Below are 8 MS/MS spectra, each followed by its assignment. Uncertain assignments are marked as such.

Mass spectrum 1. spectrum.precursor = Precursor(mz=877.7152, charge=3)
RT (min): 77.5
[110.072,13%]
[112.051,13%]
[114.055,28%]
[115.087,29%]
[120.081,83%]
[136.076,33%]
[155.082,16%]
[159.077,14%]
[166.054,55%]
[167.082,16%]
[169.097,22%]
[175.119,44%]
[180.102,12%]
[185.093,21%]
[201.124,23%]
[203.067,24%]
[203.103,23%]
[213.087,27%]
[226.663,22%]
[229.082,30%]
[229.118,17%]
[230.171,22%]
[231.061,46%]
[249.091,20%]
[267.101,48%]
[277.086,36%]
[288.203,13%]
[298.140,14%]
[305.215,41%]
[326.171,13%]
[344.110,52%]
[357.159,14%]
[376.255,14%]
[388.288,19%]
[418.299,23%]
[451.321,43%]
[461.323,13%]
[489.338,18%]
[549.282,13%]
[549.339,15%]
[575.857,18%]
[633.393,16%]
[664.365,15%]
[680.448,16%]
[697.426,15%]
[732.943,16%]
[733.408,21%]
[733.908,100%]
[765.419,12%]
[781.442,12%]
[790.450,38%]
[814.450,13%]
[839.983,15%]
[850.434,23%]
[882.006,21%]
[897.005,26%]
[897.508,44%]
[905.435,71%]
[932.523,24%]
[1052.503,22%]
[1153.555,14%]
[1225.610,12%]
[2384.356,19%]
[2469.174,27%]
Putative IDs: {"[+42.0106]-ADDLDFETGDAGASATFPMQCSALR": "90%"}
Assigned peaks:
114.055 → b1
120.081 → immonium F
175.119 → y1
229.082 → b2
288.203 → y2
344.110 → b3
357.159 → PMQ internal
549.282 → y5
905.435 → y8
1052.503 → y9
1153.555 → y10

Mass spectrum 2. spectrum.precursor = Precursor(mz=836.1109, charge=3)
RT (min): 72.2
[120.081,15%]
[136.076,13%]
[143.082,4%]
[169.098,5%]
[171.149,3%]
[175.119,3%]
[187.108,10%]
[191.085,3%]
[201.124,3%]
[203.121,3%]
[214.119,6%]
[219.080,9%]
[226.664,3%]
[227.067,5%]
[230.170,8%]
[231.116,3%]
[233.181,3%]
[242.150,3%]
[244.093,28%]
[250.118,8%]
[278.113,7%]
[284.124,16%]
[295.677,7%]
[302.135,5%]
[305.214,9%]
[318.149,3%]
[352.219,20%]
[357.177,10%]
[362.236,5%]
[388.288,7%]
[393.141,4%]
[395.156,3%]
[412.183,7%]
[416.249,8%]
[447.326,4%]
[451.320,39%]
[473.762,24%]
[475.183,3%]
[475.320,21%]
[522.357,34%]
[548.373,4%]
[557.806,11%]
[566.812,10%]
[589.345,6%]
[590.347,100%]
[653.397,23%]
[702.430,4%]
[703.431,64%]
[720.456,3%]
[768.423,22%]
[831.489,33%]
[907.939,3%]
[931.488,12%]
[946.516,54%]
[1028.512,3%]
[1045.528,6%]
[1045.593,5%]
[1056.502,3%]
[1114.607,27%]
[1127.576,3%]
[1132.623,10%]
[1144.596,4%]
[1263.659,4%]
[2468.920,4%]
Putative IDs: {"[+304.2071]-GIDIQDVSMVVNYDMAK[+304.2071]": "99%"}
Assigned peaks:
136.076 → immonium Y
169.098 → VS-H2O internal
187.108 → VS internal
191.085 → SM-CO internal
203.121 → MV-CO internal
214.119 → VN internal
219.080 → SM internal
231.116 → MV internal
242.150 → IQ internal
244.093 → QD internal
250.118 → NY-CO internal
278.113 → NY internal
284.124 → DVS-H2O internal
302.135 → DVS internal
305.214 → whole tag
318.149 → VSM internal
357.177 → DIQ internal
362.236 → b1
393.141 → NYD internal
447.326 → a2
451.320 → y1
475.320 → b2
522.357 → y2
590.347 → b3
653.397 → y3
703.431 → b4
768.423 → y4
831.489 → b5
931.488 → y5
946.516 → b6
1028.512 → y6-NH3
1045.528 → y6
1045.593 → b7
1114.607 → b8-H2O
1127.576 → y7-NH3
1132.623 → b8
1144.596 → y7
1263.659 → b9

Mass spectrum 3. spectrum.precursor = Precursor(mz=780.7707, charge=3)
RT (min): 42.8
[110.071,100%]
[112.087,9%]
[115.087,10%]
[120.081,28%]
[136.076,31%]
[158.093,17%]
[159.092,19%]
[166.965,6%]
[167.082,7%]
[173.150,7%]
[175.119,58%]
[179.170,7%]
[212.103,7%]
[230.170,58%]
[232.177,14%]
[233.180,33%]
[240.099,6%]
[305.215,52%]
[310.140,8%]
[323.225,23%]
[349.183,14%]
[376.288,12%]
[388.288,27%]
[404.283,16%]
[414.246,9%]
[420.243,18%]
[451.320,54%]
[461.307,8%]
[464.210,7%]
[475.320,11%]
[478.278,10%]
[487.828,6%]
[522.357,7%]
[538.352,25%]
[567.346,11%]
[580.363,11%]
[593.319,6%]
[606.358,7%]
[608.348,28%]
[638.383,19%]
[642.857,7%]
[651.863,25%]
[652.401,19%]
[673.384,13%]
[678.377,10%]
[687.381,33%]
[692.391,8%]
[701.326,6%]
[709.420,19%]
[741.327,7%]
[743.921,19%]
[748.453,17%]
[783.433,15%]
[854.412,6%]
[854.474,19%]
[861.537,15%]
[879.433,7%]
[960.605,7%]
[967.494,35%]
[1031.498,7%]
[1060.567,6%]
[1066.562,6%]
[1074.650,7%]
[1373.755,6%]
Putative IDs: {"[+304.2071]-DK[+304.2071]FTDSAIAMNSK[+304.2071]": "99%"}
Assigned peaks:
120.081 → immonium F
305.215 → whole tag
420.243 → b1
451.320 → y1
538.352 → y2
608.348 → b5^2+
642.857 → b6-H2O^2+
651.863 → b6^2+
652.401 → y3
678.377 → b7-H2O^2+
687.381 → b7^2+
743.921 → b8^2+
783.433 → y4
854.474 → y5
1373.755 → b7

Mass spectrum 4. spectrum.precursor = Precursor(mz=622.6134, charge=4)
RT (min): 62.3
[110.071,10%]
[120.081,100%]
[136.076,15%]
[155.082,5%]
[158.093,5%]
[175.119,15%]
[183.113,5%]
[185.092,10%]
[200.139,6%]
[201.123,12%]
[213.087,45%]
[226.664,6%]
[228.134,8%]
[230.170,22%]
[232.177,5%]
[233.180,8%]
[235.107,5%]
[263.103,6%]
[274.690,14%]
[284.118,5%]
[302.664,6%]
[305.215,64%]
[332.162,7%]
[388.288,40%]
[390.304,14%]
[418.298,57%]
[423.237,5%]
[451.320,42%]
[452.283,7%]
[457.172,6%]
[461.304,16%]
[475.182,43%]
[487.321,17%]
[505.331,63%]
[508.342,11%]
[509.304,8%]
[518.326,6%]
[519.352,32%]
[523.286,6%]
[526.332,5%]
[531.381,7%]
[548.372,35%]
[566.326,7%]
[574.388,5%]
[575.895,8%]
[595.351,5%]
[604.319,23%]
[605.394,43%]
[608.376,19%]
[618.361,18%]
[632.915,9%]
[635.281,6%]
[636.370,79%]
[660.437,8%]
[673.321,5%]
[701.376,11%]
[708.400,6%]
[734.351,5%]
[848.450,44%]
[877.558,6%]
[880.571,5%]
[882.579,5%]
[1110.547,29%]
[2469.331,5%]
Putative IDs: {"[+304.2071]-ISMPDFDLNLK[+304.2071]GPK[+304.2071]": "95%"}
Assigned peaks:
120.081 → immonium F
155.082 → GP internal
185.092 → PD-CO internal
200.139 → LN-CO internal
213.087 → PD internal
228.134 → LN internal
235.107 → DF-CO internal
263.103 → DF internal
274.690 → y2^2+
305.215 → whole tag
390.304 → a1
418.298 → b1
451.320 → y1
475.182 → PDFD internal
487.321 → b2-H2O
505.331 → b2
519.352 → y4^2+
548.372 → y2
575.895 → y5^2+
605.394 → y3
608.376 → a3
618.361 → p-NH3^4+
632.915 → y6^2+
636.370 → b3
660.437 → NLK[+304.2071] internal
848.450 → b5
1110.547 → b7

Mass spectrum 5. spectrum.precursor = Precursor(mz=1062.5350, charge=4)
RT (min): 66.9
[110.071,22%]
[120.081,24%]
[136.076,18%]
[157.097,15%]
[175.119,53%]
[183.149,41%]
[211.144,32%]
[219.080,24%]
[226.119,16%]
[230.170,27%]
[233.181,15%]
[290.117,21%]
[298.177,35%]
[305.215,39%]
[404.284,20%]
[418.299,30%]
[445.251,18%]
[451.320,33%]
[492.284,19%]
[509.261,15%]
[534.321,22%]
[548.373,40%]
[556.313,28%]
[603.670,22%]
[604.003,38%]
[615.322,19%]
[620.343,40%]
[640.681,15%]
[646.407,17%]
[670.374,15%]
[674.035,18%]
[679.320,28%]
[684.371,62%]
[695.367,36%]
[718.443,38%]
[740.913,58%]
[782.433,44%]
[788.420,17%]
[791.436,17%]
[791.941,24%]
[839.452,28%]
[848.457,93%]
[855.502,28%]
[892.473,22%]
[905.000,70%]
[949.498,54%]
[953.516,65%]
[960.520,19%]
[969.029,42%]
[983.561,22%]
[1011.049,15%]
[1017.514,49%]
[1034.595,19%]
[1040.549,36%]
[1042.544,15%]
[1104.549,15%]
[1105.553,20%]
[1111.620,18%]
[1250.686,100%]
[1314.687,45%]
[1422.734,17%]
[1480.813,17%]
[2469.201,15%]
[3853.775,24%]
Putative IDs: {"[+304.2071]-QTIAHQQQQLTNLQM[+15.9949]AAVTMGFGDPLSPLQSM[+15.9949]AAQR": "85%", "[+304.2071]-QTIAHQQQQLTNLQMAAVTM[+15.9949]GFGDPLSPLQSM[+15.9949]AAQR": "15%"}
Same sequence; the site is what is uncertain.
Assigned peaks (first sequence):
110.071 → immonium H
120.081 → immonium F
175.119 → y1
183.149 → PL-CO internal
211.144 → PL internal
219.080 → M[+15.9949]A internal
290.117 → M[+15.9949]AA internal
298.177 → PLS internal
305.215 → whole tag
445.251 → y4
492.284 → b6^2+
509.261 → y9^2+
534.321 → b2
556.313 → b7^2+
615.322 → y6-CH4SO
620.343 → b8^2+
679.320 → y6
684.371 → b9^2+
718.443 → b4
740.913 → b10^2+
782.433 → b11-H2O^2+
791.436 → b11^2+
791.941 → b11^2+ isotope
839.452 → b12-H2O^2+
848.457 → b12^2+
855.502 → b5
905.000 → b13^2+
953.516 → y9-CH4SO
960.520 → b14-NH3^2+
969.029 → b14^2+
983.561 → b6
1017.514 → y9
1040.549 → y10-CH4SO
1042.544 → b15^2+
1104.549 → y10
1105.553 → y10 isotope
1111.620 → b7
1250.686 → y12-CH4SO
1314.687 → y12
1422.734 → y14-CH4SO
1480.813 → b10

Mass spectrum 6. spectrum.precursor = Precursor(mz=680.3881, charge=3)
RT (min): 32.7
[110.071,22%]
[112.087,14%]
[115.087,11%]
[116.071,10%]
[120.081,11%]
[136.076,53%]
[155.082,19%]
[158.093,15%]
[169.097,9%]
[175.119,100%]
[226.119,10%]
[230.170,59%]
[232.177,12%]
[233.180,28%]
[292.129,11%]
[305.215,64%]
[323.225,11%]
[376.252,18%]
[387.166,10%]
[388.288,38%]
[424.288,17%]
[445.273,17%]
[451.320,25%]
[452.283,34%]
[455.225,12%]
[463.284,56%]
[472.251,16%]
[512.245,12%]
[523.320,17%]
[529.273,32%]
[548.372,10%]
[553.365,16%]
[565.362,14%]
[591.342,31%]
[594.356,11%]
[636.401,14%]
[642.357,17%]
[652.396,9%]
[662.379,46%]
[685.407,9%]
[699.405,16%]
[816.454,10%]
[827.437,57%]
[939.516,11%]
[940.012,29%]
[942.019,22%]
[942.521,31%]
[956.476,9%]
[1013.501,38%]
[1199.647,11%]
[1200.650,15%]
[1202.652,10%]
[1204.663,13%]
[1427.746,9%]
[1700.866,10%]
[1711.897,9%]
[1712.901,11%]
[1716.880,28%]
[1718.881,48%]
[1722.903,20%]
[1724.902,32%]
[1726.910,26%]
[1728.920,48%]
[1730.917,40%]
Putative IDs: {"[+304.2071]-FAAK[+304.2071]GEGQLGPAER": "99%"}
Assigned peaks:
112.087 → immonium R-NH3
120.081 → immonium F
158.093 → y1-NH3
175.119 → y1
226.119 → GPA internal
305.215 → whole tag
424.288 → a1
452.283 → b1
455.225 → y4-NH3
472.251 → y4
512.245 → y5-NH3
523.320 → b2
529.273 → y5
594.356 → b3
642.357 → y6
699.405 → b8^2+
827.437 → y8
956.476 → y9
1013.501 → y10

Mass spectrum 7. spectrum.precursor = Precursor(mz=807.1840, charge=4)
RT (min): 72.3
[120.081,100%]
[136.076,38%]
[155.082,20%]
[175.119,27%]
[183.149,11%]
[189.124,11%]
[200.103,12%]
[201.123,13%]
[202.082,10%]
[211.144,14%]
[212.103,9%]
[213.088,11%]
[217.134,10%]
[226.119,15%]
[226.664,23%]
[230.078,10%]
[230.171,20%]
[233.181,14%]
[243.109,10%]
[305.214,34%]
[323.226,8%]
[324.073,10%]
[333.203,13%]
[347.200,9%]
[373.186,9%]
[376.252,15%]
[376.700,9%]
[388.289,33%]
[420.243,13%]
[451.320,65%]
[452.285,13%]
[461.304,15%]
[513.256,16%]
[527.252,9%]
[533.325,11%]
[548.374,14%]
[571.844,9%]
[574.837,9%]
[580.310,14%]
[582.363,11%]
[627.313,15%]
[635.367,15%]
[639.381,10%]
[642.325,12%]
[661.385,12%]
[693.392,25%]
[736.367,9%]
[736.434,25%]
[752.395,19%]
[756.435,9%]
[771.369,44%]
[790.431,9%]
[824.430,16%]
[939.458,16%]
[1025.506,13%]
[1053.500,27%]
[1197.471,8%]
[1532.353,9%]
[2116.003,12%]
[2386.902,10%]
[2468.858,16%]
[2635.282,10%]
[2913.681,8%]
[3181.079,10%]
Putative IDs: {"[+304.2071]-FSCEPAGGLTSLTEPPK[+304.2071]GPGFGVQAGL": "60%"}
Assigned peaks:
120.081 → immonium F
189.124 → y2
212.103 → GPG internal
226.119 → PAG internal
305.214 → whole tag
452.285 → b1
642.325 → b3
756.435 → y13-NH3^2+
771.369 → b4
939.458 → b6
1025.506 → a8
1053.500 → b8

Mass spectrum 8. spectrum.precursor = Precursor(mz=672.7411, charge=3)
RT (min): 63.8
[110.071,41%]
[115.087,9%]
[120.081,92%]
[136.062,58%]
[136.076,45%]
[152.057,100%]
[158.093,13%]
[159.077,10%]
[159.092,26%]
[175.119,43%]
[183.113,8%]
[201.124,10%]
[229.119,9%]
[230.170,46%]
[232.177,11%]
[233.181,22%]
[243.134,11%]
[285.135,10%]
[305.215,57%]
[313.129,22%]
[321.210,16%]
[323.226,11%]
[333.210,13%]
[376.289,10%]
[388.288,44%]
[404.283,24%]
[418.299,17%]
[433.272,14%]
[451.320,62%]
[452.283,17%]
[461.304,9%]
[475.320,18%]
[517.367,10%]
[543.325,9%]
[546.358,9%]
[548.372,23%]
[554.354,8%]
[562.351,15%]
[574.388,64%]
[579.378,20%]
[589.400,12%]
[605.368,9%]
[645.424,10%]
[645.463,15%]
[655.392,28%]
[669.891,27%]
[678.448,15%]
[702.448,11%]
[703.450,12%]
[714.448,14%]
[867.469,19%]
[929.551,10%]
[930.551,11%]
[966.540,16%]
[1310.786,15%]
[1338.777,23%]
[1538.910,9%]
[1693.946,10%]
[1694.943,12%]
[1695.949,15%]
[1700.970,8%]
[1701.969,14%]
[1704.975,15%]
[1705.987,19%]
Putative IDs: {"[+304.2071]-FFREVLLEVQK[+304.2071]": "99%"}
Assigned peaks:
120.081 → immonium F
305.215 → whole tag
451.320 → y1
452.283 → b1
562.351 → y2-NH3
579.378 → y2
605.368 → b7^2+
669.891 → b8^2+
678.448 → y3
867.469 → b4-NH3
966.540 → b5-NH3
1310.786 → a8
1338.777 → b8

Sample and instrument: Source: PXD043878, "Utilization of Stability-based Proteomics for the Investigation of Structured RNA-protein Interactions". The sample derives from Homo sapiens. Recorded for this sample: strain: LNCaP; material: nuclear lysate. Proteolysis was carried out with trypsin. Mass spectrometer: Orbitrap Exploris 480. Fragmentation method: HCD.